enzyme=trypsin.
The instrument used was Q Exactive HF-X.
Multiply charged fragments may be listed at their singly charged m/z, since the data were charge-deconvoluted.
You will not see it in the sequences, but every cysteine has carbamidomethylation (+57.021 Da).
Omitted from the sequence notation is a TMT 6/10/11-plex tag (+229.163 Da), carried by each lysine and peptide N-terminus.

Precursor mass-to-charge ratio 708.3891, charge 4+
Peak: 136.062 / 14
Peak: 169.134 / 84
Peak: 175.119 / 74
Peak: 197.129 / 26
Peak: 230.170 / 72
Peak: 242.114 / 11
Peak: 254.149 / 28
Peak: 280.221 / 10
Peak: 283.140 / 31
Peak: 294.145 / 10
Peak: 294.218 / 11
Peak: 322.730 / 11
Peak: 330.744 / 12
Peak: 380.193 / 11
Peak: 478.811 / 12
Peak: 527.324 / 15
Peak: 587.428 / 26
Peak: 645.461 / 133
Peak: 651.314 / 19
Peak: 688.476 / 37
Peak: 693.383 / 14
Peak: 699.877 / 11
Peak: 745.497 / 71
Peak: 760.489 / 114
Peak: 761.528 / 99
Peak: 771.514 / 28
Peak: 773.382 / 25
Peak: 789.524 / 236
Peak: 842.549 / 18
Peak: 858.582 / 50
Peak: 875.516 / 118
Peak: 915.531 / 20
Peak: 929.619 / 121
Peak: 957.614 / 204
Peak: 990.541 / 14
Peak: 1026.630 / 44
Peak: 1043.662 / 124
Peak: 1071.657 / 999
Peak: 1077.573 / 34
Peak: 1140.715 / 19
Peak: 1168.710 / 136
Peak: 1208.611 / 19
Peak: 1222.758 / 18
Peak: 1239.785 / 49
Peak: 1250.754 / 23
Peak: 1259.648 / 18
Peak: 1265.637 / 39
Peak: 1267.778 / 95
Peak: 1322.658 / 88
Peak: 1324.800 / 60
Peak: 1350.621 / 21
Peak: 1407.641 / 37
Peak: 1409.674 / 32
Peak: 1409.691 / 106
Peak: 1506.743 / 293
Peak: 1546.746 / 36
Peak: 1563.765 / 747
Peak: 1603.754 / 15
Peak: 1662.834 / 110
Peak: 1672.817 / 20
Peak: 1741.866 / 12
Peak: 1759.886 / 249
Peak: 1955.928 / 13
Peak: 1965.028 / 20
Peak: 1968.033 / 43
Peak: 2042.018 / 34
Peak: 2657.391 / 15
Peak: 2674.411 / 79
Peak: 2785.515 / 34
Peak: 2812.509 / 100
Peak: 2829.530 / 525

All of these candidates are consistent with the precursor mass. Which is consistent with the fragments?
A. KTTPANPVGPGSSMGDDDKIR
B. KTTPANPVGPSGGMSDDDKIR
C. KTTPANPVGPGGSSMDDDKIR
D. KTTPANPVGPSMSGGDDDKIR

Best fit: B

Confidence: 0.99
Peak assignments: 169.13: internal PV-CO, 175.12: y1, 197.13: internal PV, 230.17: tag ion, 242.11: internal GPS, 254.15: internal PVG, 283.14: internal PAN, 294.22: b1(2+), 380.19: internal PANP, 527.32: b6-H2O(2+), 587.43: b1, 645.46: y3, 688.48: b2, 760.49: y4, 761.53: a3, 771.51: b3-H2O, 773.38: y13-H2O(2+), 789.52: b3, 875.52: y5, 929.62: a5, 957.61: b5, 990.54: y6, 1043.66: a6, 1071.66: b6, 1077.57: y7, 1140.72: a7, 1168.71: b7, 1208.61: y8, 1239.79: a8, 1250.75: b8-NH3, 1265.64: y9, 1267.78: b8, 1322.66: y10, 1324.80: b9, 1409.69: y11, 1506.74: y12, 1546.75: y13-NH3, 1563.77: y13, 1662.83: y14, 1741.87: y15-H2O, 1759.89: y15, 2042.02: y18